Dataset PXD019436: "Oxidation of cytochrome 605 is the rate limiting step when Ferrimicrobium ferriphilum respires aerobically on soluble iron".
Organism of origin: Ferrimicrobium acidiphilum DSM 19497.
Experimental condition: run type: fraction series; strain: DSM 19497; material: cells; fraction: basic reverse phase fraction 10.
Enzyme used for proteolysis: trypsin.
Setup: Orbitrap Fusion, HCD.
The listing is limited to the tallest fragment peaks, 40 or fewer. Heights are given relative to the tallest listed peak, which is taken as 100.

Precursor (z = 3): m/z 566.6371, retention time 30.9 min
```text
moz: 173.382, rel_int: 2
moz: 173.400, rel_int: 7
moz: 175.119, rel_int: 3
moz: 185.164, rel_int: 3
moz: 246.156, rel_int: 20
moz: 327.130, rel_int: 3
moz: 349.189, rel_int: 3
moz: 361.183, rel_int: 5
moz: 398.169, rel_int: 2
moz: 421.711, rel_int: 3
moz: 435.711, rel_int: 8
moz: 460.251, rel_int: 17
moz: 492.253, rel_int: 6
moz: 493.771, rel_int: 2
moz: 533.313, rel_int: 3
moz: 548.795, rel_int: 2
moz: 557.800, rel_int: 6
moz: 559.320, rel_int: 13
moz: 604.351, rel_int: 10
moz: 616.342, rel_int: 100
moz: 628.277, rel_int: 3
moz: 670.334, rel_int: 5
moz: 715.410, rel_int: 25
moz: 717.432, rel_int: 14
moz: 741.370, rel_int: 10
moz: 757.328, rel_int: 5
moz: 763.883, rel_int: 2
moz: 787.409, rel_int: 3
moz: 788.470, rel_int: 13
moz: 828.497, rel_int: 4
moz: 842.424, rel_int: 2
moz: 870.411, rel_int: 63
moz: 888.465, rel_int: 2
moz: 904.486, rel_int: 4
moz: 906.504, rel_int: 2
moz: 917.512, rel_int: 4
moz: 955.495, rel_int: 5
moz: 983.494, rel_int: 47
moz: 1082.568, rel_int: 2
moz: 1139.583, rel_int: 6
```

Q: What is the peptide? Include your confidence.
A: IAAHGGYAELVGVVDAR (prob. 99%)

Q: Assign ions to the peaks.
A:
y1	175.119
y2	246.156
y3	361.183
y4	460.251
y5	559.320
y6	616.342
y7	715.410
y8	828.497
b7	670.334
b8	741.370
b9	870.411
b9++	435.711
b10	983.494
b10++	492.253
b11	1082.568
b12	1139.583
a10	955.495

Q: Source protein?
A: Fe/S biogenesis protein NfuA (nfuA1, A0A0D8FR72), residues 133 to 149.

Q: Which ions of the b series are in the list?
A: b7, b8, b9, b10, b11 and b12.

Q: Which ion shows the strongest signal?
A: Ion: y6. m/z: 616.342. Corresponds to the last 6 residues (GVVDAR), charge 1+.